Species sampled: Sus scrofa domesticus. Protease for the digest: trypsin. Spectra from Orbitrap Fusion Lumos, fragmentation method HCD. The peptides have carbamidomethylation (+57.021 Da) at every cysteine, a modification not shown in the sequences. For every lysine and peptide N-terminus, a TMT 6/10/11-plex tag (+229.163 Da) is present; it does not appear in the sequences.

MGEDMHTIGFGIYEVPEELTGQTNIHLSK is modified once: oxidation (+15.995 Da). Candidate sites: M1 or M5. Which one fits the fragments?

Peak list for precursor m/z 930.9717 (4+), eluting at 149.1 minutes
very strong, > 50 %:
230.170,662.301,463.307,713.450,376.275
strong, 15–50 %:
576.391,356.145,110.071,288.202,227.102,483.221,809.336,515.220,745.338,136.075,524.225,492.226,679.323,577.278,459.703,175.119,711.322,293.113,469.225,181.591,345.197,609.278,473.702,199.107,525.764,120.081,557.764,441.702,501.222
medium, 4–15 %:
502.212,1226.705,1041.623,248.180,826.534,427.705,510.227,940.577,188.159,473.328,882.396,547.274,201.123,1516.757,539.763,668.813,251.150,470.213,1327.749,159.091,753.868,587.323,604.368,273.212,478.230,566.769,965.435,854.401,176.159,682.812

A fit to b3 at 547.274 and b4 at 662.301 is obtained with M5 and not with M1. Modified at M5: MGEDM(+15.99)HTIGFGIYEVPEELTGQTNIHLSK.

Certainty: 99%
Annotation: 376.275 y1 | 463.307 y2 | 576.391 y3 | 713.450 y4 | 826.534 y5 | 940.577 y6 | 1041.623 y7 | 1226.705 y9 | 1327.749 y10 | 547.274 b3 | 662.301 b4 | 809.336 b5 | 473.702 b6++ | 524.225 b7++ | 609.278 b9++ | 682.812 b10++ | 711.322 b11++ | 745.338 b5-CH4SO | 882.396 b6-CH4SO | 515.220 b7-H2O++ | 199.107 int PE-CO | 201.123 int LS | 227.102 int PE | 251.150 int IH | 293.113 int YE | 356.145 int PEE | 469.225 int PEEL | 110.071 immonium H | 120.081 immonium F | 136.075 immonium Y | 230.170 tag ion